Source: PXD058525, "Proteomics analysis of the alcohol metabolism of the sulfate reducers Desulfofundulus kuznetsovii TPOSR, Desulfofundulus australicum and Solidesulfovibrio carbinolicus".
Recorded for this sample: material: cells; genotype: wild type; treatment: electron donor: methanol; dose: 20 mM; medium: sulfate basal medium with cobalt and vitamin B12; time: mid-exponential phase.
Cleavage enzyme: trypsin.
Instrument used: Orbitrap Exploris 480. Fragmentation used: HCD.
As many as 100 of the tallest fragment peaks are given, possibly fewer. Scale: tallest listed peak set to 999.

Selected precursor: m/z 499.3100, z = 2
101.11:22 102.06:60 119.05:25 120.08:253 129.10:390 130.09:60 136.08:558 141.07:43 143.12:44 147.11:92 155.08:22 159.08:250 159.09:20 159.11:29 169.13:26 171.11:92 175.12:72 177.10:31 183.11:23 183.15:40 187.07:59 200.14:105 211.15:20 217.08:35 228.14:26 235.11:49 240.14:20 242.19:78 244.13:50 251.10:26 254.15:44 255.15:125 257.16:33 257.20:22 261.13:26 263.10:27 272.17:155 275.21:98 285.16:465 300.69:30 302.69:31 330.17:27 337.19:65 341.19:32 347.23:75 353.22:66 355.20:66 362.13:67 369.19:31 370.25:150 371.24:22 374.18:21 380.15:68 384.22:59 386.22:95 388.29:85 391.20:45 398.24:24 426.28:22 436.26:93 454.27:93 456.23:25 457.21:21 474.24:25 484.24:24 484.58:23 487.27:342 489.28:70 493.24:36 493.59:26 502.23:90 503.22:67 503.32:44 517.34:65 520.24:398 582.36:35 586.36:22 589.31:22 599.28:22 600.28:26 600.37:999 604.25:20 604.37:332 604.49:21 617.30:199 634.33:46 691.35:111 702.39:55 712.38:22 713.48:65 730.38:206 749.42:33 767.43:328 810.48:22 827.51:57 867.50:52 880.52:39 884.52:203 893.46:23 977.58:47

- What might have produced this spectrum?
    LGNIPGVTVK - 99%

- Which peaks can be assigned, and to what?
  101.11,immonium K
129.10,y1-H2O
130.09,y1-NH3
143.12,a2
147.11,y1
171.11,b2
254.15,PGV internal
257.16,a3
285.16,b3
300.69,y6++
347.23,y3
355.20,PGVT internal
370.25,a4
398.24,b4
454.27,PGVTV internal
503.32,y5
582.36,y6-H2O
600.37,y6
810.48,y8-NH3
827.51,y8
867.50,y9-NH3
884.52,y9
Looks chimeric with: KDFEPLYSELKK (3+), giving b2 244.13, y2 275.21, y3 388.29, b3 391.20, y4 517.34, b4 520.24, y5 604.37, b5 617.30, b6 730.38, y6 767.43, y7 880.52, y8 977.58